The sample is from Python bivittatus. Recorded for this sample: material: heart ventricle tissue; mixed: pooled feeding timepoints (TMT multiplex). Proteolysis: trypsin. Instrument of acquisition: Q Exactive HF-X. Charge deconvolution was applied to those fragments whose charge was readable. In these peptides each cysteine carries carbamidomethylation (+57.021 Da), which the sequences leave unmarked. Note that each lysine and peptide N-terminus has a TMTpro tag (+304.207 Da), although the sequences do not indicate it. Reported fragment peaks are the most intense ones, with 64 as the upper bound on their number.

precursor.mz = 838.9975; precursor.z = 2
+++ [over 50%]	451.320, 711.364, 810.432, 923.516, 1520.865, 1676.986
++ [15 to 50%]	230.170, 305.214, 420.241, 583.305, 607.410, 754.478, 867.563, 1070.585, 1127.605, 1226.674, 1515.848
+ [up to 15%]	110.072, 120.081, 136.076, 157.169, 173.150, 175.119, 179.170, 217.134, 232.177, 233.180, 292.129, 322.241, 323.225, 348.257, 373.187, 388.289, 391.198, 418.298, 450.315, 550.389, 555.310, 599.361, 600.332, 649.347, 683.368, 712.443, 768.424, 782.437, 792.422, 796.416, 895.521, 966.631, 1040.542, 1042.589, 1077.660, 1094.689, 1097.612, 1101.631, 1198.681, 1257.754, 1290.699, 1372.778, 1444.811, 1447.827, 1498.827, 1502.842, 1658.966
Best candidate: DYQVLFGVK (confidence 0.99)
Chemical formula: C67[13C]14H127N13[15N]4O20; Precursor error: +0.6 ppm; Matched intensity: 73%; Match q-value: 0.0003; Protein: Actin-binding LIM protein 1 isoform X1 (ABLIM1, A0A9F5IES7); Location: 208-216; Measured neutral mass: 1675.980 Da; Residues whose order the peaks leave open: none
Labelled peaks:
  120.081 F immonium
  136.076 Y immonium
  292.129 int(YQ)
  305.214 whole tag
  391.198 int(YQV)
  420.241 b1
  451.320 y1
  550.389 y2
  555.310 a2
  583.305 b2
  607.410 y3
  683.368 a3
  711.364 b3
  754.478 y4
  782.437 a4
  792.422 b4-H2O
  810.432 b4
  867.563 y5
  895.521 a5
  923.516 b5
  966.631 y6
  1042.589 a6
  1070.585 b6
  1077.660 y7-NH3
  1094.689 y7
  1127.605 b7
  1198.681 a8
  1226.674 b8
  1257.754 y8
  1676.986 prec